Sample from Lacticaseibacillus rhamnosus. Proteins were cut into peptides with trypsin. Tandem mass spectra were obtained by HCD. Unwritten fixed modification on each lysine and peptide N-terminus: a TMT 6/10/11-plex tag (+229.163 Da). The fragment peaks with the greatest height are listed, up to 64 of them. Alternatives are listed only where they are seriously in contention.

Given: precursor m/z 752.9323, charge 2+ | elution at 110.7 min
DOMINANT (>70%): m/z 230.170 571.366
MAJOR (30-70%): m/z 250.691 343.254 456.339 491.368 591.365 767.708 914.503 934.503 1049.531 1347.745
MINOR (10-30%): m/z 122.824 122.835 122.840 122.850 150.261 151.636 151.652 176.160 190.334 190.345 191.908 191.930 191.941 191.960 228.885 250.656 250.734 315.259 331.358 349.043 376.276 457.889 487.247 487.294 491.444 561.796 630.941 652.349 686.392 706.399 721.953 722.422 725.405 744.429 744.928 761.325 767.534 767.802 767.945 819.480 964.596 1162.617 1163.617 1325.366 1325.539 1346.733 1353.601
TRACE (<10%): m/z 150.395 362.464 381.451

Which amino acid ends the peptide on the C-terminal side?
K, that is, lysine.

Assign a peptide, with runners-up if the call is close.
#1 LLN[+0.9840]DIDSQK	very strong, 99%

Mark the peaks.
mz,ion
571.366,b3
230.170,whole tag
934.503,y6
591.365,y3
343.254,b1
456.339,b2
1049.531,y7
914.503,b6
686.392,b4
376.276,y1
1163.617,y8 isotope
1162.617,y8
819.480,y5
744.928,p-NH3++ isotope
315.259,a1
744.429,p-NH3++
706.399,y4

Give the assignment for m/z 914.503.
m/z 914.503 = b6; the first 6 residues (LLNDID), charge 1+.

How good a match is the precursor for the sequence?
Expected m/z 752.9348; deviation -3.3 ppm.